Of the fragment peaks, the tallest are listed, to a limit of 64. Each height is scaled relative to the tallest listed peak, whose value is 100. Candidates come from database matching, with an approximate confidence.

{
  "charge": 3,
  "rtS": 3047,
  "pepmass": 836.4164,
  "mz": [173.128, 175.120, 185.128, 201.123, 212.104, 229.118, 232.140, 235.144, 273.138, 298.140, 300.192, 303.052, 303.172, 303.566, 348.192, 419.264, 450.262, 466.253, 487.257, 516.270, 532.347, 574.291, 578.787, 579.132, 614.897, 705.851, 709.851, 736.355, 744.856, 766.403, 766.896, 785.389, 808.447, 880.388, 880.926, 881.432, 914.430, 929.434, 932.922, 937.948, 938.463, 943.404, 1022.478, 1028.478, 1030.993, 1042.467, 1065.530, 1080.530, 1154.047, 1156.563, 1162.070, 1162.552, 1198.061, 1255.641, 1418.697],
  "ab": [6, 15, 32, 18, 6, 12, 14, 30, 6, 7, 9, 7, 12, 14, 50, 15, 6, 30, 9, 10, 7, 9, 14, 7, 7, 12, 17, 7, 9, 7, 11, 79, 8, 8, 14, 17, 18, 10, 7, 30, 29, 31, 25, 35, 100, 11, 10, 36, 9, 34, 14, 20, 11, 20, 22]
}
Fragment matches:
175.120  y1 +R
303.172  y2 +Q
487.257  y4 +PS
574.291  y5 +S
785.389  y7 +PN
914.430  y8 +E
1028.478  y9 +N
1156.563  y10 +K
578.787  y10^2+
1255.641  y11 +V
1418.697  y12 +Y
709.851  y12^2+
766.403  y13^2+ +I
880.926  y15^2+ +ND
937.948  y16^2+ +N
1030.993  y17^2+ +W
1080.530  y18^2+ +V
1162.070  y19^2+ +Y
185.128  b2 +LA
348.192  b3 +Y
929.434  y16-NH3^2+
1022.478  y17-NH3^2+
201.123  int DI-CO
212.104  int PN
229.118  int DI
881.432  y15^2+ isotope
Best match: LAYVWNNDIYVKNEPNSPSQR
ID confidence: 99%
Competing matches: n/a
Formula: C112H167N31O35 | Calculated mass: 2506.2241 Da | Mass error: +1.3 ppm | Share of listed intensity explained: 65% | Bonds covered: 16 of 20 | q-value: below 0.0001 | Precursor neutral mass: 2506.227 Da | Order not fixed by the main ion series: L1-A2, N7-D8, P15-N16, P18-S19

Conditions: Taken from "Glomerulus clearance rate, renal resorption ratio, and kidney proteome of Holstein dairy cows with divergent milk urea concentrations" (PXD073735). Species: Bos taurus. The sample: strain: German Holstein; material: kidney cortex and medulla; medium: total mixed ration, 15% crude protein. Digestion was done with trypsin. For these measurements the instrument was Q Exactive HF.